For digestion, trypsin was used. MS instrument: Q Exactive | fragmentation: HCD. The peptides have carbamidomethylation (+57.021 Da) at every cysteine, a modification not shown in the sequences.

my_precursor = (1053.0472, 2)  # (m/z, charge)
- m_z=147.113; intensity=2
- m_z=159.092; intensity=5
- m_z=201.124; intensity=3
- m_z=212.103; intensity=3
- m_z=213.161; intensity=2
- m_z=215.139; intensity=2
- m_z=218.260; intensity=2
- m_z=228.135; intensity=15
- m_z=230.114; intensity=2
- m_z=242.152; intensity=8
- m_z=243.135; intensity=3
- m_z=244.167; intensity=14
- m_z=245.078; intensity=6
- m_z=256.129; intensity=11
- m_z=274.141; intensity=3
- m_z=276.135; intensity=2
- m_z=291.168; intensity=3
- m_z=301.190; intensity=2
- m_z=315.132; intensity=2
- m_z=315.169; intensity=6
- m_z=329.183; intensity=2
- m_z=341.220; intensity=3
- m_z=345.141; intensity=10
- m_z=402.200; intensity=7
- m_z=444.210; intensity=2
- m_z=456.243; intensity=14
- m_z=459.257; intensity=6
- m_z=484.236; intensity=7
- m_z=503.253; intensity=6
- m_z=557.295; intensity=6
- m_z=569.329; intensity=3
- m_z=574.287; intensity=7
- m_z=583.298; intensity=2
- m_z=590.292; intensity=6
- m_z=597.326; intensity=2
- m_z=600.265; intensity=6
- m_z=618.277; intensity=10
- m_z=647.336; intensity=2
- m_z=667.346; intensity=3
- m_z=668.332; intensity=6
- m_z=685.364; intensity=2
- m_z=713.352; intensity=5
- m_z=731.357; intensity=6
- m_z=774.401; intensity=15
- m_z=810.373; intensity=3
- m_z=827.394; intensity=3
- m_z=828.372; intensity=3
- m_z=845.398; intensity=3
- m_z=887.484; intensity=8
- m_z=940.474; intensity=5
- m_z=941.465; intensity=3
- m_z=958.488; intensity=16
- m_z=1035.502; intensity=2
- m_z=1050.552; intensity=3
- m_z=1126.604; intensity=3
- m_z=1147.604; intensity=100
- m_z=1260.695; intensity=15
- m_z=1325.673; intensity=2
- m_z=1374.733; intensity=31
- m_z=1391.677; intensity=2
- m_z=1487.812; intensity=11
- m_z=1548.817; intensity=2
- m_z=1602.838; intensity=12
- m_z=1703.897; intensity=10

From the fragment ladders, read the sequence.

From precursor m/z 1053.0472 and charge 2+, the neutral mass comes to 2104.080 Da.

y ions in order from the C-terminus, measured from water plus a proton (19.018):
y1 147.113: +128.095 = K
y2 244.167: +97.054 = P
y3 301.190: +57.023 = G
y5 459.257: +158.067 = a gap that could be A + S, or G + T
y6 574.287: +115.030 = D
y8 774.401: +200.114 = a gap that could be L/I + S, or T + V
y9 887.484: +113.083 = L/I
y10 1050.552: +163.068 = Y
y11 1147.604: +97.052 = P
y12 1260.695: +113.091 = L/I
y13 1374.733: +114.038 = N
y14 1487.812: +113.079 = L/I
y15 1602.838: +115.026 = D
y16 1703.897: +101.059 = T
Difference between MH+ and the last y ion: 401.19 = a gap of unknown composition

The b series is read from the N-terminus and starts from a proton (1.007):
b? 274.141: +273.134 = a gap that could be C(+57.02) + L/I
b? 402.200: +128.059 = Q
b? 503.253: +101.053 = T
b? 618.277: +115.024 = D
b? 731.357: +113.080 = L/I
b? 845.398: +114.041 = N
b? 958.488: +113.090 = L/I

That gives [gap 273.134]QTDLNLPYL[gap 200.114]D[gap 158.067]GPK; these steps do not settle the rest. Read L as L or I.

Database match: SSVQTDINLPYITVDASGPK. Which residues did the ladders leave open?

273.134 Da is SSV, whose residues add up to 273.132.
200.114 Da is TV, whose residues add up to 200.116.
158.067 Da is AS, whose residues add up to 158.069.
Peptide mass: 2104.069 Da (calculated).

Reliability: 0.99
Ion assignments:
y(1): 147.113
y(2): 244.167
y(3): 301.190
y(5): 459.257
y(6): 574.287
y(8): 774.401
y(9): 887.484
y(10): 1050.552
y(11): 1147.604
y(12): 1260.695
y(13): 1374.733
y(14): 1487.812
y(15): 1602.838
y(16): 1703.897
b(3): 274.141
b(4): 402.200
b(5): 503.253
b(6): 618.277
b(7): 731.357
b(8): 845.398
b(9): 958.488
b(3)-H2O: 256.129
b(6)-H2O: 600.265
b(7)-H2O: 713.352
b(8)-H2O: 827.394
b(8)-NH3: 828.372
b(9)-H2O: 940.474
b(9)-NH3: 941.465
int(TV): 201.124
int(QT-H2O): 212.103
int(IT): 215.139
int(VQ): 228.135
int(QT): 230.114
int(SVQ): 315.169
int(VQT): 329.183
int(INL): 341.220
int(QTD): 345.141
int(VQTD): 444.210